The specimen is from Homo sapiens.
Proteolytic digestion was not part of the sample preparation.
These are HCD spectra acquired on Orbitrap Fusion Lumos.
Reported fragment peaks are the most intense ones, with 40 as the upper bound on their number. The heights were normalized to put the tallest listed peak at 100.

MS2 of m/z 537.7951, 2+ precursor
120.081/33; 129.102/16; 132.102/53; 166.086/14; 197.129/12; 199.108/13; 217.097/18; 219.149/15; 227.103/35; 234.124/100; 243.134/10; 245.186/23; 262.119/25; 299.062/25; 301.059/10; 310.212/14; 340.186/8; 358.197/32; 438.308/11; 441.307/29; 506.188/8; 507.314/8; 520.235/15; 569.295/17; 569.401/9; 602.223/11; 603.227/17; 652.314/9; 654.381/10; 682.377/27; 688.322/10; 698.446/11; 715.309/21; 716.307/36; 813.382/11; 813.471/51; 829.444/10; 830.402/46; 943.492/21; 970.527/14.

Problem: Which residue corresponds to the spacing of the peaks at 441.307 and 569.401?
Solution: The gap equals 128.094 and corresponds to lysine (K), which has a residue mass of 128.095.

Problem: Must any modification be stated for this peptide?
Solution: No.

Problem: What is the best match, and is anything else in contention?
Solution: {"NFDEKPVII": "99%"}

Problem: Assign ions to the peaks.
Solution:
- 234.124: a2
- 132.102: y1
- 813.471: y7
- 830.402: b7
- 120.081: imm(F)
- 441.307: y4
- 262.119: b2
- 245.186: y2
- 943.492: b8
- 310.212: PVI internal
- 197.129: PV internal
- 698.446: y6
- 438.308: KPVI internal
- 813.382: b7-NH3
- 569.401: y5
- 506.188: b4

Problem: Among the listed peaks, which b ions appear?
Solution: b2, b4, b7 and b8.